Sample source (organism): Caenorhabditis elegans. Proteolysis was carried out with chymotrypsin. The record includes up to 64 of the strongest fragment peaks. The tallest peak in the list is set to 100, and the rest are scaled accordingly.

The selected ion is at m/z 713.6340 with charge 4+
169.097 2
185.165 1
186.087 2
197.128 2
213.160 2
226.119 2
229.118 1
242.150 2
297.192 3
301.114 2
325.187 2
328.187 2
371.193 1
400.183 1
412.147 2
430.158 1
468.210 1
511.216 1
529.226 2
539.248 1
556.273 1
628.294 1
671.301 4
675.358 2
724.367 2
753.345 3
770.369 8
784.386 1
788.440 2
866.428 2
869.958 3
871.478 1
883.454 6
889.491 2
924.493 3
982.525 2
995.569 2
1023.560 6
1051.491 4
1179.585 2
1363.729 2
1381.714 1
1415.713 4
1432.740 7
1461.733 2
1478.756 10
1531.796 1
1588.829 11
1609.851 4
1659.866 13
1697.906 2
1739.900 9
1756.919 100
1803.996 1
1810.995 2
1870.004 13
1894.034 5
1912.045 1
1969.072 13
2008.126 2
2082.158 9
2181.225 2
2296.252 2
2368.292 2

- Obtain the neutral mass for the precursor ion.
  2850.507 Da, where the mass equals 4 times (m/z − 1.00728).

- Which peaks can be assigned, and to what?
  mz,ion
1051.491,y9
1179.585,y10
1432.740,y12
1531.796,y13
1588.829,y14
1659.866,y15
1756.919,y16
1870.004,y17
1969.072,y18
2082.158,y19
2181.225,y20
2296.252,y21
242.150,b3
371.193,b4
556.273,b6
671.301,b7
770.369,b8
883.454,b9
982.525,b10
1415.713,y12-NH3
1739.900,y16-NH3
869.958,y16-H2O^2
468.210,b5-NH3
539.248,b6-NH3
753.345,b8-NH3
866.428,b9-NH3
169.097,internal-PA
185.165,internal-VI-CO
186.087,internal-NA
197.128,internal-VP
213.160,internal-VI
226.119,internal-PAG
229.118,internal-VE
301.114,internal-NAD
325.187,internal-PAGV
328.187,internal-DVI
400.183,internal-NADV
430.158,internal-ENAD

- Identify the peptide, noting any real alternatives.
  AAVENADVIVIPAGVPRKPGMTRDDLF (confidence 0.99)

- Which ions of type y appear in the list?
  y9, y10, y12, y13, y14, y15, y16, y17, y18, y19, y20 and y21.

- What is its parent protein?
  Malate dehydrogenase, mitochondrial (mdh-2, O02640), residues 92 to 118.

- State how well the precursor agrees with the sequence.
  The calculated value is m/z 713.6338, and the resulting error is +0.2 ppm.